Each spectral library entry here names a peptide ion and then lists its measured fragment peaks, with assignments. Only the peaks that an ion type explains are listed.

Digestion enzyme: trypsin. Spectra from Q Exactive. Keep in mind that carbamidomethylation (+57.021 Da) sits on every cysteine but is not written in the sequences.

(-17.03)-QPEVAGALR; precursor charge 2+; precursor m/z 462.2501
715.406,8 (y7);
697.396,5 (y7-H2O);
586.365,9 (y6);
487.296,100 (y5);
437.201,11 (b4);
416.259,77 (y4);
409.206,24 (a4);
338.133,45 (b3);
288.201,7 (y2);
209.091,21 (b2);
181.096,8 (a2);
175.118,17 (y1)
Confidence: 99%

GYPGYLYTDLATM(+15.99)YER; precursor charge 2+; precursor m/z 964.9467
1392.650,32 (y11 isotope);
1391.640,27 (y11);
1328.649,17 (y11-CH4SO isotope);
1327.646,12 (y11-CH4SO);
1279.560,63 (y10 isotope);
1278.558,57 (y10);
1215.567,41 (b11 isotope);
1214.564,38 (b11);
1115.497,43 (y9);
1051.496,19 (y9-CH4SO);
1014.450,13 (y8);
899.420,11 (y7);
854.895,21 (y14++);
786.341,12 (y6);
715.306,5 (y5);
651.313,11 (b6);
431.227,32 (internal PGYL);
318.143,100 (b3);
290.148,6 (a3);
175.118,34 (y1);
155.081,43 (internal PG)
Confidence: 90%

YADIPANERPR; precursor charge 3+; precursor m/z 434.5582
839.449,2 (y7);
822.416,3 (y7-NH3);
569.800,35 (y10++);
534.281,43 (y9++);
476.767,56 (y8++);
420.226,100 (y7++);
411.713,9 (y7-NH3++);
350.132,13 (b3);
272.170,2 (y2);
235.107,9 (b2);
207.112,48 (a2);
175.118,32 (y1)
Confidence: 99%

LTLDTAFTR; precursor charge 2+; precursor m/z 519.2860
924.474,34 (y8);
823.426,100 (y7);
710.343,79 (y6);
595.317,68 (y5);
494.270,19 (y4);
423.233,12 (y3);
330.164,5 (internal TLD);
215.138,38 (b2);
197.128,17 (b2-H2O);
187.143,68 (a2);
175.118,13 (y1)
Confidence: 99%